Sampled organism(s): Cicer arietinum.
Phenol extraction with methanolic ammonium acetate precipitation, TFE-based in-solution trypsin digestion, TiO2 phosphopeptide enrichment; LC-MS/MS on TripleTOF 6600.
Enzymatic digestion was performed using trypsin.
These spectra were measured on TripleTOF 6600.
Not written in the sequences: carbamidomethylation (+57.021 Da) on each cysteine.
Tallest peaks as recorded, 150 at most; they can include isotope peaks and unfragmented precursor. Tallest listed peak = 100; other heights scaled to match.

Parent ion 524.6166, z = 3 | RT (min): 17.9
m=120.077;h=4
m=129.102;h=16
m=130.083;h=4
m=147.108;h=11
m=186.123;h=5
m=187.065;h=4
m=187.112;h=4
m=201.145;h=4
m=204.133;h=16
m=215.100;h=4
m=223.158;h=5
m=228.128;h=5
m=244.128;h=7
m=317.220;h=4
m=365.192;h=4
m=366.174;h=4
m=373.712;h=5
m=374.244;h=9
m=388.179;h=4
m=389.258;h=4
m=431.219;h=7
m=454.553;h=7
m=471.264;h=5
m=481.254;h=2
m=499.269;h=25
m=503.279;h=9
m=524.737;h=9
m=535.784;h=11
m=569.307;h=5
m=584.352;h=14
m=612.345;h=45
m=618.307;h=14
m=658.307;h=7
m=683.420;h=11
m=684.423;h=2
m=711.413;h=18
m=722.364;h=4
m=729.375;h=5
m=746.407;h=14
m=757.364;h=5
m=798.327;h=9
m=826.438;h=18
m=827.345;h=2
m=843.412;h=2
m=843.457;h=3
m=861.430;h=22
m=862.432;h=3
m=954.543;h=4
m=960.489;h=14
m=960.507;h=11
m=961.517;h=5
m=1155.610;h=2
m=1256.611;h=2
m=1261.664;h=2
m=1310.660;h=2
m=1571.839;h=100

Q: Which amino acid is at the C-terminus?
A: Lysine (K)

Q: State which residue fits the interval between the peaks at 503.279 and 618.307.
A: gap=115.028; residue=aspartate (D); residue mass=115.027

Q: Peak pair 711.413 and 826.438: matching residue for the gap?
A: For a gap of 115.025, the match is aspartate (D), with residue mass 115.027.

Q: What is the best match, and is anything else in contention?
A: GRPSTIVDKDEGLGK 0.98

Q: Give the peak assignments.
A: 129.10 -> y1-H2O, 186.12 -> y2-H2O, 204.13 -> y2, 244.13 -> int(DK), 317.22 -> y3, 365.19 -> y7-NH3++, 373.71 -> y7++, 374.24 -> y4, 431.22 -> y8++, 471.26 -> a5, 481.25 -> b5-H2O, 499.27 -> b5, 503.28 -> y5, 584.35 -> a6, 612.35 -> b6, 618.31 -> y6, 683.42 -> a7, 684.42 -> a7 iso1, 711.41 -> b7, 729.38 -> y7-NH3, 746.41 -> y7, 826.44 -> b8, 843.41 -> y8-H2O, 861.43 -> y8, 862.43 -> y8 iso1, 954.54 -> b9, 960.51 -> y9, 961.52 -> y9 iso1, 1261.66 -> y12, 1571.84 -> prec